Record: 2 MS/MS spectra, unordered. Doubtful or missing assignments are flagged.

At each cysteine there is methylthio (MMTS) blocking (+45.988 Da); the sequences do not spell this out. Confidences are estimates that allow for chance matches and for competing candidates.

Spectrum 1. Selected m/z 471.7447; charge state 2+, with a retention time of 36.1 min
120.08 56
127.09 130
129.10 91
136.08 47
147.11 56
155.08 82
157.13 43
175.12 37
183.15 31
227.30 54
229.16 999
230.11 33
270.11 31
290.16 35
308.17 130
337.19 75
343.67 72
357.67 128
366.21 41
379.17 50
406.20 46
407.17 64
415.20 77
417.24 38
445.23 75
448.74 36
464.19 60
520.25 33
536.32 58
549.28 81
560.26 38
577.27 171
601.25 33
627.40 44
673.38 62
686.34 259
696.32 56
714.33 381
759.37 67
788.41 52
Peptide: GPDHGIHPL (secure, 99%)
Formula: C42H63N13O12 | Order taken from the database: G1-P2
Interpreted peaks:
229.16  y2
366.21  y3
536.32  y5
673.38  y6
337.19  y6++
788.41  y7
155.08  b2
270.11  b3
407.17  b4
464.19  b5
577.27  b6
714.33  b7
357.67  b7++
406.20  b8++
696.32  b7-H2O
127.09  a2
379.17  a4
549.28  a6
686.34  a7
308.17  internal HGI
445.23  internal HGIH
520.25  internal PDHGI

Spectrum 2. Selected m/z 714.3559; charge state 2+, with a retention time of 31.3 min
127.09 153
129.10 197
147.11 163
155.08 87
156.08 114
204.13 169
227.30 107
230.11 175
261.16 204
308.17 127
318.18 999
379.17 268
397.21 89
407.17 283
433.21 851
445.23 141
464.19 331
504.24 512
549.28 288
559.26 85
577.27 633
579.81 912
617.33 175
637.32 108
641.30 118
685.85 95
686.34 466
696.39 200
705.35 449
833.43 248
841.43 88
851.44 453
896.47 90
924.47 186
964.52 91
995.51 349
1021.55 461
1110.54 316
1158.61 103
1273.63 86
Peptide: GPDHGIHPLAN[Deamidated]GGGK (favoured, 80%) or GPDHGIPHLAN[Deamidated]GGGK (outside chance, 20%)
Interpreted peaks (top candidate):
147.11  y1
204.13  y2
261.16  y3
318.18  y4
433.21  y5
504.24  y6
617.33  y7
851.44  y9
964.52  y10
1021.55  y11
1158.61  y12
579.81  y12++
1273.63  y13
637.32  y13++
685.85  y14++
155.08  b2
407.17  b4
464.19  b5
577.27  b6
924.47  b9
995.51  b10
1110.54  b11
641.30  b14++
129.10  y1-H2O
559.26  b6-H2O
127.09  a2
379.17  a4
549.28  a6
896.47  a9
705.35  precursor-H2O++
308.17  internal HGI
397.21  internal PLAN[Deamidated]
445.23  internal HGIH

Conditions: The sample derives from Arabidopsis thaliana. The sample: strain: Col-0; material: seedlings, 7-day-old; extract: streptavidin pull-down of biotinylated proteins, on-bead trypsin digest. The sample was digested using trypsin. Instrument: Orbitrap Exploris 480; fragmentation: HCD.